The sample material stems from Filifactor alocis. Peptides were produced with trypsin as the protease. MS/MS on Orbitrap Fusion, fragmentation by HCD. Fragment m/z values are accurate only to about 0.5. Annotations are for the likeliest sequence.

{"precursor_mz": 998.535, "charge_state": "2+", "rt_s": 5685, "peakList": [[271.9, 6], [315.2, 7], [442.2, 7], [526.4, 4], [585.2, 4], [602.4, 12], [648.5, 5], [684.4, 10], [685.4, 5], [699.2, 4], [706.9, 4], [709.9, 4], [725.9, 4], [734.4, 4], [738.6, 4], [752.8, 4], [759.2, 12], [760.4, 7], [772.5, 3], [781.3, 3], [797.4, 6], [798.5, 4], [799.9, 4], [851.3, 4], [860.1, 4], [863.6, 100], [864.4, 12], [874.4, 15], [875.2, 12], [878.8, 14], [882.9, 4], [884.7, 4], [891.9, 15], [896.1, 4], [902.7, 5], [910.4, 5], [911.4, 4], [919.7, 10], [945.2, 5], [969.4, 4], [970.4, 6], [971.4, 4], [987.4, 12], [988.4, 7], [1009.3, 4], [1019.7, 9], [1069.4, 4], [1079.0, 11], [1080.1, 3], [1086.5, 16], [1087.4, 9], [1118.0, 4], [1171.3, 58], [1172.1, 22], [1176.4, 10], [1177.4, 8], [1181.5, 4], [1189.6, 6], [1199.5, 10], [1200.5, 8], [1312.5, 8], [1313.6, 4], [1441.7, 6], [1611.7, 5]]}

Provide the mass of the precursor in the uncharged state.
By the relation M = (m/z − 1.00728) × 2, M is 1995.055 Da.

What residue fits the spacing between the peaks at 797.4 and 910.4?
The interval measures 113.0 and matches leucine or isoleucine (L/I), residue mass 113.1.

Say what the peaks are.
y3 +PAK	315.2
y7	759.2
y8 +D	874.4
y9 +L	987.4
y10 +V	1086.5
y11 +I	1199.5
y12 +L	1312.5
y13 +E	1441.7
y15 +GL	1611.7
b3 +AAE	271.9
b5 +LG	442.2
b7 +LE	684.4
b8 +L	797.4
b9 +I	910.4
y9-H2O	969.4
y9-NH3	970.4
y10-NH3	1069.4
y11-H2O	1181.5
b7 iso1	685.4
y7 iso1	760.4
y9-NH3 iso1	971.4
y9 iso1	988.4
y10 iso1	1087.4
y11 iso1	1200.5
y12 iso1	1313.6

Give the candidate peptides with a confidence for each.
AAELGLELIVLDSQNDPAK
P(correct): 0.99

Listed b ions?
b3, b5, b7, b8 and b9.